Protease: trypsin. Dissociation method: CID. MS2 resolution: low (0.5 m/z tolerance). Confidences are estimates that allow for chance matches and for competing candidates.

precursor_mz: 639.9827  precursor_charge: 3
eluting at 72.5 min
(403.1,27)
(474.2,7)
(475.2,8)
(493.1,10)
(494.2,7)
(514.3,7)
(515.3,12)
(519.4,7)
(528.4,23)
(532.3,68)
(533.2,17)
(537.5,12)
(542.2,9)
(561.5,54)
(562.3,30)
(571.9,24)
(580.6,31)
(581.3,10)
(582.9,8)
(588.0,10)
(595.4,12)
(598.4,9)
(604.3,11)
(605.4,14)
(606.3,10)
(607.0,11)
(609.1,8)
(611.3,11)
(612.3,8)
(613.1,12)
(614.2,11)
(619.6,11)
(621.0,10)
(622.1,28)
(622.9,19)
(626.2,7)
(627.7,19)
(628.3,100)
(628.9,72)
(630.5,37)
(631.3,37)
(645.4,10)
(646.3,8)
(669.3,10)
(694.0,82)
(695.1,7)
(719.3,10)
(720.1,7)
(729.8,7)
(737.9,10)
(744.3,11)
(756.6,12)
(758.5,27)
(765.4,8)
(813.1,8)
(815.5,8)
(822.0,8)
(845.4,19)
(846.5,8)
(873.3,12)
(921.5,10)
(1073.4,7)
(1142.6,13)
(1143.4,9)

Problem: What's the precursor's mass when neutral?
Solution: A neutral mass of 1916.926 Da follows from (m/z − 1.00728) × 3.

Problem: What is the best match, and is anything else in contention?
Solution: DC(+57.02)INQIESLSLLENNR, probability 99%

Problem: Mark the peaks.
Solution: 403.1 y_3+, 532.3 y_4+, 645.4 y_5+, 845.4 y_7+, 588.0 y_10++, 765.4 y_13++, 822.0 y_14++, 744.3 b_6+, 873.3 b_7+, 1073.4 b_9+, 537.5 b_9++, 580.6 b_10++, 694.0 b_12++, 815.5 b_14++, 528.4 b_9-H2O++, 571.9 b_10-H2O++, 628.3 b_11-H2O++ or y_5-NH3+, 758.5 y_6+ or b_13++, 533.2 y_4+ iso1, 846.5 y_7+ iso1